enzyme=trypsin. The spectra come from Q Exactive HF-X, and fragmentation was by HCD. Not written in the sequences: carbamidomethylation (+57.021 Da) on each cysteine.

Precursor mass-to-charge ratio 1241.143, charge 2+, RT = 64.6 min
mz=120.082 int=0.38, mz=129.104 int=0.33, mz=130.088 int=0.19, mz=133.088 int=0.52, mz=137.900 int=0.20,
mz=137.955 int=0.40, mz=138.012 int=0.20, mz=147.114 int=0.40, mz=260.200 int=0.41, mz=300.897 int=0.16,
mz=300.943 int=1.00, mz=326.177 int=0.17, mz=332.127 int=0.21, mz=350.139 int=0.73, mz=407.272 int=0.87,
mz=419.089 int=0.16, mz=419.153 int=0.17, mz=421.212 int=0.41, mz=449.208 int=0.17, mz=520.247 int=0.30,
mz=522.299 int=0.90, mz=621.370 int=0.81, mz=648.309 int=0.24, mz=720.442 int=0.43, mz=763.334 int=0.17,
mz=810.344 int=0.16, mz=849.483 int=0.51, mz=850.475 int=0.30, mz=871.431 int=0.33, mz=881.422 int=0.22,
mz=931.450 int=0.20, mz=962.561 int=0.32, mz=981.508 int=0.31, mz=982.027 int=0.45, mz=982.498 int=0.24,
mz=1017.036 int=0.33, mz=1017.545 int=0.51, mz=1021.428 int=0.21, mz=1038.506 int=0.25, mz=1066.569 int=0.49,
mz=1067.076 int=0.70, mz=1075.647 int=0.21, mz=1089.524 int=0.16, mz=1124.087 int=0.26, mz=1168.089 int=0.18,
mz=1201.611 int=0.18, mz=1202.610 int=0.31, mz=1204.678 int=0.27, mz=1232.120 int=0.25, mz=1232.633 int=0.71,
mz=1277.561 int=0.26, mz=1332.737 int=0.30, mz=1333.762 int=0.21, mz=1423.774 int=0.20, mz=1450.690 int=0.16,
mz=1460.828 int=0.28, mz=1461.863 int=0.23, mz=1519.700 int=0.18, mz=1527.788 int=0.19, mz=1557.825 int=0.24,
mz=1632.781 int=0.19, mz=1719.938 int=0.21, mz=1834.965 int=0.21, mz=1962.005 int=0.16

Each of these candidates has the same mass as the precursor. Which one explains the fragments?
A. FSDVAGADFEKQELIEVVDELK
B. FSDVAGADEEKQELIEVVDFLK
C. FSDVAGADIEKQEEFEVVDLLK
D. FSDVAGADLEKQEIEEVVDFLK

Best fit: B

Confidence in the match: 99%
Labelled peaks: 120.082 [imm. F] | 129.104 [y(1)-H2O] | 130.088 [y(1)-NH3] | 147.114 [y(1)] | 260.200 [y(2)] | 332.127 [b(3)-H2O] | 350.139 [b(3)] | 407.272 [y(3)] | 421.212 [a(4)] | 449.208 [b(4)] | 520.247 [b(5)] | 522.299 [y(4)] | 621.370 [y(5)] | 648.309 [b(7)] | 720.442 [y(6)] | 763.334 [b(8)] | 849.483 [y(7)] | 881.422 [b(16)++] | 962.561 [y(8)] | 981.508 [y(17)++] | 1017.036 [y(18)++] | 1017.545 [y(18)++ M+1] | 1021.428 [b(10)] | 1066.569 [y(19)++] | 1067.076 [y(19)++ M+1] | 1075.647 [y(9)] | 1124.087 [y(20)++] | 1168.089 [b(21)++] | 1204.678 [y(10)] | 1232.120 [precursor-H2O++] | 1232.633 [precursor-NH3++] | 1277.561 [b(12)] | 1332.737 [y(11)] | 1460.828 [y(12)] | 1519.700 [b(14)] | 1632.781 [b(15)] | 1962.005 [y(17)]